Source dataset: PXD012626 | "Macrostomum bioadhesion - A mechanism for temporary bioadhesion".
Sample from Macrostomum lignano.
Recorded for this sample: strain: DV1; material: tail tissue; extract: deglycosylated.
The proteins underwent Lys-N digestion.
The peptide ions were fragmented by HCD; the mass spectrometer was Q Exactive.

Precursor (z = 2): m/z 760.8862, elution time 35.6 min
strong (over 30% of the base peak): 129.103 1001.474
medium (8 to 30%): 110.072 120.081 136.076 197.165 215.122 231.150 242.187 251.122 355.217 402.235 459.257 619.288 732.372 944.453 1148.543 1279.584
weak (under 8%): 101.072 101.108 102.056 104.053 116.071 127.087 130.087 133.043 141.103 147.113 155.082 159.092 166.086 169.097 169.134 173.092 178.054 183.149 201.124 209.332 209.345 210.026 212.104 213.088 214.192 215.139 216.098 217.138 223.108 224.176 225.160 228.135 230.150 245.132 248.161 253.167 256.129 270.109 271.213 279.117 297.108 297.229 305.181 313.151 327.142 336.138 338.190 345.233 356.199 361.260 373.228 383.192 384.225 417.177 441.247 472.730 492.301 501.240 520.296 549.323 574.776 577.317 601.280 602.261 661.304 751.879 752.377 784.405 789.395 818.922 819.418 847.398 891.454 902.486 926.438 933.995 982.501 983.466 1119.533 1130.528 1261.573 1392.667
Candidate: KIMFGPDIC(cam)GPGTK
Estimated confidence: very strong, 99%
Alternatives: none
PTMs: carbamidomethylation on C9; Error: +3.4 ppm; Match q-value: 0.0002; Observed mass: 1519.758 Da; Order taken from the database: none
Explained peaks: a1+ = 101.11; imm. M = 104.05; imm. F = 120.08; int GP-CO = 127.09; y1-H2O+ = 129.10; y1-NH3+ = 130.09; imm. C(cam) = 133.04; y1+ = 147.11; int GP = 155.08; int GPG = 212.10; int PD = 213.09; a2+ = 214.19; int IM-CO = 217.14; b2-H2O+ = 224.18; b2-NH3+ = 225.16; y2-H2O+ = 230.15; b2+ = 242.19; int IM = 245.13; y2+ = 248.16; int MF-CO = 251.12; int PGT = 256.13; int GPD = 270.11; int MF = 279.12; y3+ = 305.18; int GPGT = 313.15; int MFG = 336.14; a3+ = 345.23; b3-H2O+ = 355.22; b3-NH3+ = 356.20; b3+ = 373.23; int GPDI = 383.19; y4-H2O+ = 384.23; y4+ = 402.24; int FGPD = 417.18; y5-H2O+ = 441.25; y5+ = 459.26; y9++ = 472.73; a4+ = 492.30; y10++ = 501.24; b4+ = 520.30; a5+ = 549.32; y11++ = 574.78; b5+ = 577.32; y6-H2O+ = 601.28; y6-NH3+ = 602.26; y6+ = 619.29; y7+ = 732.37; p-H2O++ = 751.88; p-NH3++ = 752.38; b7+ = 789.40; y8+ = 847.40; b8+ = 902.49; y9-H2O+ = 926.44; y9+ = 944.45; y10-H2O+ = 983.47; y10+ = 1001.47; b10+ = 1119.53; y11-H2O+ = 1130.53; y11+ = 1148.54; y12-H2O+ = 1261.57; y12+ = 1279.58; y13+ = 1392.67